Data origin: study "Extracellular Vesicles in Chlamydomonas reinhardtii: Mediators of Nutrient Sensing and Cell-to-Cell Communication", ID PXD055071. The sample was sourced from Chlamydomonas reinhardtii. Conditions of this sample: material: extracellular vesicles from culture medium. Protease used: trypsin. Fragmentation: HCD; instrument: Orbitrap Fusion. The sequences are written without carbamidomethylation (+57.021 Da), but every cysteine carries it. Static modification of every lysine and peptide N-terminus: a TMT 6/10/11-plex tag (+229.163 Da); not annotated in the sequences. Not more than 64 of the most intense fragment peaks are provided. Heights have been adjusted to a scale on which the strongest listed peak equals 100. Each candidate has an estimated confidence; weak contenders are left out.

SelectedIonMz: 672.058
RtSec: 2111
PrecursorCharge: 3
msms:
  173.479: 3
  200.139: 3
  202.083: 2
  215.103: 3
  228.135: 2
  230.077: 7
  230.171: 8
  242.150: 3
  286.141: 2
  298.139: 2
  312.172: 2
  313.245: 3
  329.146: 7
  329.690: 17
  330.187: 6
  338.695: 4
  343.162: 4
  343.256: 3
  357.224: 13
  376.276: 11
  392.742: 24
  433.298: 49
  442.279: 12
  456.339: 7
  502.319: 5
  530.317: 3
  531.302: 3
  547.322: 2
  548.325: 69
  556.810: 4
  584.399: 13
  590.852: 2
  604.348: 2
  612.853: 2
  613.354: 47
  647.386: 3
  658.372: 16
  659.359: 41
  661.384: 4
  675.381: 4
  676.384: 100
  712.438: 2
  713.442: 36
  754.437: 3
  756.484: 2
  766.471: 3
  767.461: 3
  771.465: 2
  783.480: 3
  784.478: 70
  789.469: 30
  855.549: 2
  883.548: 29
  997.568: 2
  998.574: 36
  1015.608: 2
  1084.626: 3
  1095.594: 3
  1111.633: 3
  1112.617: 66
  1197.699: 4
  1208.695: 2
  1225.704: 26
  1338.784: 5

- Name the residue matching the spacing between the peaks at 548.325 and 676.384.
  The residue mass of glutamine (Q) is 128.059, which matches the gap of 128.059.

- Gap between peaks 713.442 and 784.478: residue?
  A residue mass of 71.037, that of alanine (A), matches the observed gap of 71.036.

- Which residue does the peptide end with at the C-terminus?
  Residue: lysine (K).

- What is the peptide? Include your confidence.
  LLQEAVDNLIQN[Deamidated]GK
Est. probability: 99%
Alternative assignments: none in contention

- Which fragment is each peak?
  internal NL-CO 200.139; internal DN-CO 202.083; internal VD 215.103; internal NL 228.135; internal DN 230.077; tag ion 230.171; internal LQ 242.150; internal AVD 286.141; internal QEA 329.146; y4++ 338.695; internal DNL 343.162; b1+ 343.256; y1+ 376.276; y2+ 433.298; b2+ 456.339; y3-H2O+ 530.317; y3-NH3+ 531.302; y3+ 548.325; b3+ 584.399; y4-H2O+ 658.372; y4-NH3+ 659.359; y4+ 676.384; b4+ 713.442; a5+ 756.484; b5-H2O+ 766.471; b5+ 784.478; y5+ 789.469; a6+ 855.549; b6+ 883.548; b7+ 998.574; a8+ 1084.626; b8-NH3+ 1095.594; b8+ 1112.617; a9+ 1197.699; b9+ 1225.704; b10+ 1338.784

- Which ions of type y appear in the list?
  y1, y2, y3, y4 and y5.

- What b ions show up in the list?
  b1, b2, b3, b4, b5, b6, b7, b8, b9 and b10.

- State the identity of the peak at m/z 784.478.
  For m/z 784.478, the assignment is b5+: the first 5 residues (LLQEA), charge 1+.